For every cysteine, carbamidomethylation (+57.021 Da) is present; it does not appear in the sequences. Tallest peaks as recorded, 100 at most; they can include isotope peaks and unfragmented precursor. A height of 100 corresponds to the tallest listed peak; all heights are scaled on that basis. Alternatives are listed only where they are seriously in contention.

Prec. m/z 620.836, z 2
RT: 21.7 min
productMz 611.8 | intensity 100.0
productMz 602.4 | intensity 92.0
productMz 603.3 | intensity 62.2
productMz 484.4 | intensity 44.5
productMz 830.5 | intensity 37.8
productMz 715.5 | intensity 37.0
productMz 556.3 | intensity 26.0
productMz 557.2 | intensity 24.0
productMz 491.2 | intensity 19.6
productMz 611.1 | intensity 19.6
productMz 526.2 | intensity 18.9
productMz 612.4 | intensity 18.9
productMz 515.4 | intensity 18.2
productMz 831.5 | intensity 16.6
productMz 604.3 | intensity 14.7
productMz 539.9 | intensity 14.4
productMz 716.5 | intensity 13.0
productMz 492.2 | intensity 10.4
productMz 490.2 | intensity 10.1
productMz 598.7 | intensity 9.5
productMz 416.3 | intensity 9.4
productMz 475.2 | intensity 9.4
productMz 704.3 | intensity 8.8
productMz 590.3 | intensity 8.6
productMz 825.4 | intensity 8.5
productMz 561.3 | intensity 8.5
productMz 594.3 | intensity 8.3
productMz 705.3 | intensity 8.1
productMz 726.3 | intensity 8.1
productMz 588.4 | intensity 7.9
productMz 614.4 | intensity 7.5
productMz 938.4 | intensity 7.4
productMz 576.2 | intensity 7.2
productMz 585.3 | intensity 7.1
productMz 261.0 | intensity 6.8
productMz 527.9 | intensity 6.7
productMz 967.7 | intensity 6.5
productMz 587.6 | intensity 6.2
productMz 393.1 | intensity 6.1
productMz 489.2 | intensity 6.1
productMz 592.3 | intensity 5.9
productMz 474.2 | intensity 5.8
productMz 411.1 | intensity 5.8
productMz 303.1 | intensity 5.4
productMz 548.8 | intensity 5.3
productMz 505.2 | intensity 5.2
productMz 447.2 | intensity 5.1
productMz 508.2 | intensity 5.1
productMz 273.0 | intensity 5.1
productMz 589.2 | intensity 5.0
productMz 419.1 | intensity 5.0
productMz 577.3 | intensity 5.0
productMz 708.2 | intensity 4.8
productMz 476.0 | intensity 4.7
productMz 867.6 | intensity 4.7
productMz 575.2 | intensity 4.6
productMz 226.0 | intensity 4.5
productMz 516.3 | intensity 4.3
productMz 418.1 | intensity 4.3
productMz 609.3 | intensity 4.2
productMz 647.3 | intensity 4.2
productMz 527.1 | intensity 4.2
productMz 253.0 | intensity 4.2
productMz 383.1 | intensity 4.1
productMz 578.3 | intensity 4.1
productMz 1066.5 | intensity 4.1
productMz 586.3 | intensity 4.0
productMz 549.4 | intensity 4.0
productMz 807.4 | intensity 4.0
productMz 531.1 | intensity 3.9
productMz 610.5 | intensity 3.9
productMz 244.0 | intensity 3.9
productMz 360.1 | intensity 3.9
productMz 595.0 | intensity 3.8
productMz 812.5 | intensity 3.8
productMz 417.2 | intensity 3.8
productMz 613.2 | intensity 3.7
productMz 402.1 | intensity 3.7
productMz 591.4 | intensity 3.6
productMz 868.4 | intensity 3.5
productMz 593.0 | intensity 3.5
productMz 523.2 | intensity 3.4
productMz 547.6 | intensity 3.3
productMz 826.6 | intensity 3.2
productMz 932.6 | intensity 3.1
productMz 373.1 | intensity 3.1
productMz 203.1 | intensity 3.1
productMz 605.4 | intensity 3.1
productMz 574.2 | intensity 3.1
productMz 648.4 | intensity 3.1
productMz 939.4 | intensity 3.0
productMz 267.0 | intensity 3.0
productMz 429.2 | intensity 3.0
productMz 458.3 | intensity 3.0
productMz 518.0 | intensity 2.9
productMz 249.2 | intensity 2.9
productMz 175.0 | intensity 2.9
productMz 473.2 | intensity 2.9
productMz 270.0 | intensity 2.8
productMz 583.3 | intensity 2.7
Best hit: GSEHDTVVIKR - almost certain, 99%
Elemental formula: C52H89N17O18
Source protein: Probable nitronate monooxygenase (HNR31_000911, A0A7V9Z508)
Position in protein: 221-231
Species: Thermaerobacillus caldiproteolyticus
Neutral mass: 1239.657 Da
Order not shown by the fragments: G1-E3
Identified fragments: 303.1 (y2), 416.3 (y3), 515.4 (y4), 614.4 (y5), 715.5 (y6), 830.5 (y7), 484.4 (y8 2+), 411.1 (b4), 526.2 (b5), 726.3 (b7), 825.4 (b8), 938.4 (b9), 1066.5 (b10), 812.5 (y7-H2O), 539.9 (y9-H2O 2+), 393.1 (b4-H2O), 508.2 (b5-H2O), 708.2 (b7-H2O), 807.4 (b8-H2O), 383.1 (a4), 611.8 (precursor-H2O 2+), 516.3 (y4 isotope), 527.1 (b5 isotope), 716.5 (y6 isotope), 831.5 (y7 isotope), 939.4 (b9 isotope)

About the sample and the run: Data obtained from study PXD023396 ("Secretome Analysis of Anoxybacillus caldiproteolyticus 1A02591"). The sample was sourced from Thermaerobacillus caldiproteolyticus. The sample: strain: 1A02591; material: culture supernatant (secretome); medium: casein medium (0.3% casein, 0.2% yeast extract, artificial seawater, pH 7.5); time: 12 h growth at 55°C; extract: TCA/acetone precipitated proteins, trypsin digest; genome: JAEILW000000000. Digestion was done with trypsin. Note that the data were acquired on LTQ Orbitrap Elite with CID fragmentation. Fragment tolerance: 0.5 m/z.